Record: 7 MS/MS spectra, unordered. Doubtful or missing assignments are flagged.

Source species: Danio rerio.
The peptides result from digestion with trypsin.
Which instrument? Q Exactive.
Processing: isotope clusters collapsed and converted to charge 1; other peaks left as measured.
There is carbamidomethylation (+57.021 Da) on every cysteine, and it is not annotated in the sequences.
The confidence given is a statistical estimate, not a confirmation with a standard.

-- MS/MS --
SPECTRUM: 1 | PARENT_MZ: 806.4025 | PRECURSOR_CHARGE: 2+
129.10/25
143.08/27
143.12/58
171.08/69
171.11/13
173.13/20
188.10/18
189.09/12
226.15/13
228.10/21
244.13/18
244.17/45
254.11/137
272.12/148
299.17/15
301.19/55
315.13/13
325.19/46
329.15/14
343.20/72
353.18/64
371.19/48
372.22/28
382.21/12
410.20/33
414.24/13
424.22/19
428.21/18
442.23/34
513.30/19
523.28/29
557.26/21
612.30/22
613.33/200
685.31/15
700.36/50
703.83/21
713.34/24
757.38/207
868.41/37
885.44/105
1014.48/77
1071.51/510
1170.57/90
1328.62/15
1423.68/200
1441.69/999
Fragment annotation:
m/z 244.17: y2
m/z 301.19: y3
m/z 372.22: y4
m/z 613.33: y7
m/z 700.36: y8
m/z 757.38: y9
m/z 885.44: y10
m/z 1014.48: y11
m/z 1071.51: y12
m/z 1170.57: y13
m/z 1441.69: y16
m/z 171.11: b2
m/z 442.23: b5
m/z 129.10: y1-H2O
m/z 226.15: y2-H2O
m/z 868.41: y10-NH3
m/z 1423.68: y16-H2O
m/z 424.22: b5-H2O
m/z 523.28: b6-H2O
m/z 143.12: a2
m/z 143.08: int AA
m/z 171.08: int P[Oxidation]G
m/z 254.11: int P[Oxidation]GT-H2O
m/z 272.12: int P[Oxidation]GT
m/z 315.13: int GEQ
m/z 329.15: int SP[Oxidation]GA
m/z 371.19: int P[Oxidation]GTV
m/z 428.21: int P[Oxidation]GTVG
m/z 557.26: int P[Oxidation]GTVGE
Peptide candidates:
1. GLP[Oxidation]GTVGEQGSP[Oxidation]GAAGPK, probability 0.70
2. anything else, probability 0.30

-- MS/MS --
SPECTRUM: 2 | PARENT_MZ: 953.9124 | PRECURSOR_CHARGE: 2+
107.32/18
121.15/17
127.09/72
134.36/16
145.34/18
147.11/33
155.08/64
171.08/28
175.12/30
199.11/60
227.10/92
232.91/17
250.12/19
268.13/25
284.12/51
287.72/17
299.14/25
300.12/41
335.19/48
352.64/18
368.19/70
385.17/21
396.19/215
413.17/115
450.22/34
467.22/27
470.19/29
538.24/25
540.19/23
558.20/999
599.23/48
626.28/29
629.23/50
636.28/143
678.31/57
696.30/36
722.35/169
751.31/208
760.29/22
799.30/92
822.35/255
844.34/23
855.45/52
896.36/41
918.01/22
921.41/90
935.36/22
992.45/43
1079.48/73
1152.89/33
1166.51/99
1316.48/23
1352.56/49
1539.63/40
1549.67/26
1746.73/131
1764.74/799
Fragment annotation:
m/z 147.11: y1
m/z 335.19: y3
m/z 450.22: y4
m/z 636.28: y6
m/z 751.31: y7
m/z 822.35: y8
m/z 921.41: y9
m/z 992.45: y10
m/z 1079.48: y11
m/z 1166.51: y12
m/z 1352.56: y14
m/z 1764.74: y18
m/z 1746.73: y18-H2O
m/z 199.11: int PE-CO
m/z 227.10: int PE
m/z 284.12: int PEG
m/z 413.17: int PEGE
m/z 599.23: int PEGEGE
Peptide candidates:
1. AAPEGEGESSAVAN[Deamidated]GEDSTK, probability 0.99

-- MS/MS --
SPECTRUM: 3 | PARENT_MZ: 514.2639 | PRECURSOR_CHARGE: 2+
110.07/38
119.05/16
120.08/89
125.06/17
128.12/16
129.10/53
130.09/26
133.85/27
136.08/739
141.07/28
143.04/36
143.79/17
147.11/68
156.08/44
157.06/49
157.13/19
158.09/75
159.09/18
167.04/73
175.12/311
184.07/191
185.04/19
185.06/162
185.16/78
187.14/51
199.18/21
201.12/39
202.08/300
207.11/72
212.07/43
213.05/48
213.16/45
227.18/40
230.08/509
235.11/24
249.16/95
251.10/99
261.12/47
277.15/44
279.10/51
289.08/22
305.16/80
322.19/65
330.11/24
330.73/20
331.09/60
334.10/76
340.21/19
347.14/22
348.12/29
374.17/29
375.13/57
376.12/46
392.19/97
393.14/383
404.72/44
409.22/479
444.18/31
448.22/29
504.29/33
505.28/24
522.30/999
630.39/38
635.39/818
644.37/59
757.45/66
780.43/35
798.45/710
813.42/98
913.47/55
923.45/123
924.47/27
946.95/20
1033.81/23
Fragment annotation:
m/z 175.12: y1
m/z 322.19: y2
m/z 409.22: y3
m/z 522.30: y4
m/z 635.39: y5
m/z 798.45: y6
m/z 913.47: y7
m/z 230.08: b2
m/z 393.14: b3
m/z 158.09: y1-NH3
m/z 305.16: y2-NH3
m/z 392.19: y3-NH3
m/z 504.29: y4-H2O
m/z 505.28: y4-NH3
m/z 212.07: b2-H2O
m/z 213.05: b2-NH3
m/z 375.13: b3-H2O
m/z 376.12: b3-NH3
m/z 202.08: a2
m/z 199.18: int LL-CO
m/z 201.12: int LS
m/z 207.11: int SF-CO
m/z 227.18: int LL
m/z 235.11: int SF
m/z 249.16: int YL-CO
m/z 251.10: int DY-CO
m/z 277.15: int YL
m/z 279.10: int DY
m/z 120.08: imm. F
m/z 136.08: imm. Y
Peptide candidates:
1. NDYLLSFR, probability 0.99

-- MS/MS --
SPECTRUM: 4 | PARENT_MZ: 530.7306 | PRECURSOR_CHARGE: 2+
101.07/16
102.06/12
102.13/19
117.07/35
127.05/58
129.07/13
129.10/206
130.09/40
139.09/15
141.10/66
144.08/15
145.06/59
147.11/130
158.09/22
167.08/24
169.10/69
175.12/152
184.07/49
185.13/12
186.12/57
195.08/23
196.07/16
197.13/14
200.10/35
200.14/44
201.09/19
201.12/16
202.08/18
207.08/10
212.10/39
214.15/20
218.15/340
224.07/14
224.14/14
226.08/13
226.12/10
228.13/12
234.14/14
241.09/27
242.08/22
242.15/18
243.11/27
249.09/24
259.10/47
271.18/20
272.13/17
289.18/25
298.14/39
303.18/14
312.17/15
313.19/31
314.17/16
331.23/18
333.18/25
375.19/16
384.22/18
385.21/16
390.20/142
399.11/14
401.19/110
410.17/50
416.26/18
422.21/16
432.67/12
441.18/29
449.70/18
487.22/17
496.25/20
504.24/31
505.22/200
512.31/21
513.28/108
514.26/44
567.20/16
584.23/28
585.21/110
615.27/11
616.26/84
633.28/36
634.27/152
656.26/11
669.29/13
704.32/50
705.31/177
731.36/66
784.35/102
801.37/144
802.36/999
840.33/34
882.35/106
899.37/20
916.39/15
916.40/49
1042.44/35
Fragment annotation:
m/z 147.11: y1
m/z 218.15: y2
m/z 333.18: y3
m/z 390.20: y4
m/z 505.22: y5
m/z 634.27: y6
m/z 705.31: y7
m/z 802.36: y8
m/z 916.40: y9
m/z 145.06: b2
m/z 259.10: b3
m/z 129.10: y1-H2O
m/z 130.09: y1-NH3
m/z 200.14: y2-H2O
m/z 201.12: y2-NH3
m/z 487.22: y5-H2O
m/z 616.26: y6-H2O
m/z 784.35: y8-H2O
m/z 899.37: y9-NH3
m/z 449.70: y9-H2O++
m/z 127.05: b2-H2O
m/z 241.09: b3-H2O
m/z 242.08: b3-NH3
m/z 410.17: b5-NH3
m/z 117.07: a2
m/z 141.10: int PA-CO
m/z 169.10: int PA
m/z 184.07: int SN-H2O
m/z 201.09: int AE
m/z 202.08: int SN
m/z 212.10: int NP
m/z 298.14: int PAE
m/z 585.21: int PAEN[Deamidated]GD
m/z 102.06: imm. E
Peptide candidates:
1. GSNPAEN[Deamidated]GDAK, probability 0.98

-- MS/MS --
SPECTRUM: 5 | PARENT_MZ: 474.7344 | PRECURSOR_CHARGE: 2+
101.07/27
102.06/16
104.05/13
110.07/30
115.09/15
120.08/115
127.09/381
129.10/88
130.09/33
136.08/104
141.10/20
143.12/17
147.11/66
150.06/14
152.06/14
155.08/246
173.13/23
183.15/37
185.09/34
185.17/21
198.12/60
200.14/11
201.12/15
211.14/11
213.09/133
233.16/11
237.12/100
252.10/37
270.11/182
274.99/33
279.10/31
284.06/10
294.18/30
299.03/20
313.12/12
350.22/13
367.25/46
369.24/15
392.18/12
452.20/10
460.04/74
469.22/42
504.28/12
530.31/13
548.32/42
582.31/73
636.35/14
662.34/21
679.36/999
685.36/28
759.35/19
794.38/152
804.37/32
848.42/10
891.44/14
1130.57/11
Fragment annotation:
m/z 150.06: y1
m/z 313.12: y2
m/z 469.22: y3
m/z 582.31: y4
m/z 679.36: y5
m/z 794.38: y6
m/z 891.44: y7
m/z 155.08: b2
m/z 270.11: b3
m/z 636.35: b6
m/z 452.20: y3-NH3
m/z 662.34: y5-NH3
m/z 252.10: b3-H2O
m/z 127.09: a2
m/z 183.15: int PL-CO
m/z 185.09: int PD-CO
m/z 211.14: int PL
m/z 213.09: int PD
m/z 367.25: int PLR
m/z 530.31: int PLRY
m/z 104.05: imm. M
m/z 136.08: imm. Y
Peptide candidates:
1. GPDPLRYM, probability 0.99

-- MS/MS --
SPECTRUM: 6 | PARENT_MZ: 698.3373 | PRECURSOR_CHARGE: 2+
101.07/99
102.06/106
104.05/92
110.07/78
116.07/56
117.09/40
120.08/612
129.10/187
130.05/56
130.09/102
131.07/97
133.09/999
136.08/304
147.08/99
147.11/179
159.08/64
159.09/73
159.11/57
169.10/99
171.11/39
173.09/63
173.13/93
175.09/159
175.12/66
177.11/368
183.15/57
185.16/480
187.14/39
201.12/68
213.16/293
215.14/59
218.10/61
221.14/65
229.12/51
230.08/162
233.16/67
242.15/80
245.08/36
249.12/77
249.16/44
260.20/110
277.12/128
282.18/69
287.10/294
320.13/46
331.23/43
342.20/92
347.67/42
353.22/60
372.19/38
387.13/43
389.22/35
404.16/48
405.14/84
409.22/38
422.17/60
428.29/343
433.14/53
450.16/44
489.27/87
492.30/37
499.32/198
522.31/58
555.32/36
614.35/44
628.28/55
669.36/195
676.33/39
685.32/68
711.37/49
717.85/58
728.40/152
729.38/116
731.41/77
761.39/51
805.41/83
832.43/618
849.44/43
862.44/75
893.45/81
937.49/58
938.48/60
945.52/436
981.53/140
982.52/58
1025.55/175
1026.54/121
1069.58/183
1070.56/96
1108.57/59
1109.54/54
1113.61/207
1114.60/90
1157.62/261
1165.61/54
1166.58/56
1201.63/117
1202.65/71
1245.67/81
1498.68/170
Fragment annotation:
m/z 175.12: y1
m/z 409.22: y3
m/z 522.31: y4
m/z 669.36: y5
m/z 832.43: y6
m/z 945.52: y7
m/z 1108.57: y8
m/z 1165.61: y9
m/z 230.08: b2
m/z 287.10: b3
m/z 450.16: b4
m/z 433.14: b4-NH3
m/z 422.17: a4
m/z 120.08: imm. F
m/z 136.08: imm. Y
Peptide candidates:
1. DNGYIYFLFSR isolated at M+1, probability 0.90

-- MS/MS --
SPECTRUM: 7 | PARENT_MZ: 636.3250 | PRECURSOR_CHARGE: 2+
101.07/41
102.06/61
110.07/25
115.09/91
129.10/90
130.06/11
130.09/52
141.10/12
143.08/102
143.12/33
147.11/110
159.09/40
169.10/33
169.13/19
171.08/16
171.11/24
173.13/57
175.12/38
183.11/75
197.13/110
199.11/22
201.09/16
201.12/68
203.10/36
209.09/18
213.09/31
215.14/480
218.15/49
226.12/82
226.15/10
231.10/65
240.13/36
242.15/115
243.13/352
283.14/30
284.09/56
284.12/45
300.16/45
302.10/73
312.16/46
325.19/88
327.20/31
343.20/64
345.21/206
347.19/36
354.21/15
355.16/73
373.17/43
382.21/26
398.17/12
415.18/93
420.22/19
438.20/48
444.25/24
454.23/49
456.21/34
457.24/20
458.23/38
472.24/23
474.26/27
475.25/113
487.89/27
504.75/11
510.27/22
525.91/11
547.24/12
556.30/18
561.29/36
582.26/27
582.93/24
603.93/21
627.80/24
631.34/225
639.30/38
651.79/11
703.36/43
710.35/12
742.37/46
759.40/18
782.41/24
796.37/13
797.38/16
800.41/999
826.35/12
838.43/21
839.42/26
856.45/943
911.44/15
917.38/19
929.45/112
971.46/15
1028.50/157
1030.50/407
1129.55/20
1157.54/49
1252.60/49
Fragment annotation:
m/z 147.11: y1
m/z 345.21: y3
m/z 474.26: y4
m/z 561.29: y5
m/z 703.36: y7
m/z 800.41: y8
m/z 929.45: y9
m/z 1030.50: y10
m/z 143.08: b2
m/z 242.15: b3
m/z 343.20: b4
m/z 472.24: b5
m/z 129.10: y1-H2O
m/z 130.09: y1-NH3
m/z 327.20: y3-H2O
m/z 782.41: y8-H2O
m/z 911.44: y9-H2O
m/z 325.19: b4-H2O
m/z 454.23: b5-H2O
m/z 115.09: a2
m/z 444.25: a5
m/z 240.13: int PAA
m/z 415.18: int SEPT
m/z 456.21: int PAASE
m/z 102.06: imm. E
Peptide candidates:
1. AAVTEPAASEPTK, probability 0.99